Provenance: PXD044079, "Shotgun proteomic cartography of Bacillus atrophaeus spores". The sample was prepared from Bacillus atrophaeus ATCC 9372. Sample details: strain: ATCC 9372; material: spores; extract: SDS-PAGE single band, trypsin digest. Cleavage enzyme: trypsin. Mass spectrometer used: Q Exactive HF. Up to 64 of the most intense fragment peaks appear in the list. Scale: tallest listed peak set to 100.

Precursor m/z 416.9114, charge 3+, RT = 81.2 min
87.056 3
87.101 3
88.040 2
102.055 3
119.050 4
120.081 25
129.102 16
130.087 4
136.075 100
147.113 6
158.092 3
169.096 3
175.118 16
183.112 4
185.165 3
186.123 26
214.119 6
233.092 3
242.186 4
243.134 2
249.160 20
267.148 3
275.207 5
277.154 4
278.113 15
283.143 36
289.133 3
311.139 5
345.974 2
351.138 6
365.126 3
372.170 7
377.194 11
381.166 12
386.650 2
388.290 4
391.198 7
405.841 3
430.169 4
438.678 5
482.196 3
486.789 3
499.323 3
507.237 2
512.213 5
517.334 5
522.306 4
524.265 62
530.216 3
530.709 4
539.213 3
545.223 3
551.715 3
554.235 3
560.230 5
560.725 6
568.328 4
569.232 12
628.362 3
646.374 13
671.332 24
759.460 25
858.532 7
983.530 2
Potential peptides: {"LYNVLEELKK": "99%"}
PTMs: none
Formula: C58H97N13O17
Error: -0.1 ppm
Matched intensity: 38%
Species: Bacillus atrophaeus
Order taken from the database: L1-Y2
Assignments: 87.056 immonium N, 102.055 immonium E, 129.102 y1-18, 130.087 y1-17, 136.075 immonium Y, 147.113 y1, 249.160 a2, 275.207 y2, 277.154 b2, 388.290 y3, 391.198 b3, 486.789 y8^2, 499.323 y4-18, 517.334 y4, 628.362 y5-18, 646.374 y5, 759.460 y6, 858.532 y7